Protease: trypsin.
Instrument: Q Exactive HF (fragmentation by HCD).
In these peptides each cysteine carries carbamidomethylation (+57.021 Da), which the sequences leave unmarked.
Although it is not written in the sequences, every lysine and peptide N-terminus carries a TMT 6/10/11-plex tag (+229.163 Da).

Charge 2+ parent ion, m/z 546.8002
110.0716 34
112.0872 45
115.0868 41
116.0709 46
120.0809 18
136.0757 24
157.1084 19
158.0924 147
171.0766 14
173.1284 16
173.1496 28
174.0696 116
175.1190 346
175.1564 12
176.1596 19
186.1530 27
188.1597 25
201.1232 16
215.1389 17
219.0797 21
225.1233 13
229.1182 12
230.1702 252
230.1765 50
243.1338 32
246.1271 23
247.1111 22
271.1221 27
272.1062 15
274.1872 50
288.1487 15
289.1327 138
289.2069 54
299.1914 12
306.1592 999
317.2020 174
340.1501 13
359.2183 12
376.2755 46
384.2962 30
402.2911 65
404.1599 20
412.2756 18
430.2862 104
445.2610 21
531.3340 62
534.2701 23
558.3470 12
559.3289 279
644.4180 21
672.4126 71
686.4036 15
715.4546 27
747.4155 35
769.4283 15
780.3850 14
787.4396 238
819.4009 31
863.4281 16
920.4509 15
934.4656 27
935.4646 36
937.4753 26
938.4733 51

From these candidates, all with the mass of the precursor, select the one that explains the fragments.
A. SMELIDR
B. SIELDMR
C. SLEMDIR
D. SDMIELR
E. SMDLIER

The answer is B, SIELDMR. Matched ions (b and y): 2 for A, 8 for B, 5 for C, 2 for D and 2 for E.

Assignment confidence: 0.99
Annotated peaks: 306.1592 [y2], 175.1190 [y1], 559.3289 [b3], 230.1702 [cleaved tag], 787.4396 [b5], 317.2020 [b1], 158.0924 [y1-NH3], 289.1327 [y2-NH3], 430.2862 [b2], 672.4126 [b4], 402.2911 [a2], 531.3340 [a3], 289.2069 [a1], 112.0872 [immonium R-NH3], 243.1338 [int IE], 534.2701 [y4], 644.4180 [a4], 404.1599 [y3-NH3], 157.1084 [y1-H2O], 412.2756 [b2-H2O], 215.1389 [int IE-CO], 201.1232 [int LD-CO], 288.1487 [y2-H2O], 769.4283 [b5-H2O], 225.1233 [int IE-H2O], 229.1182 [int LD]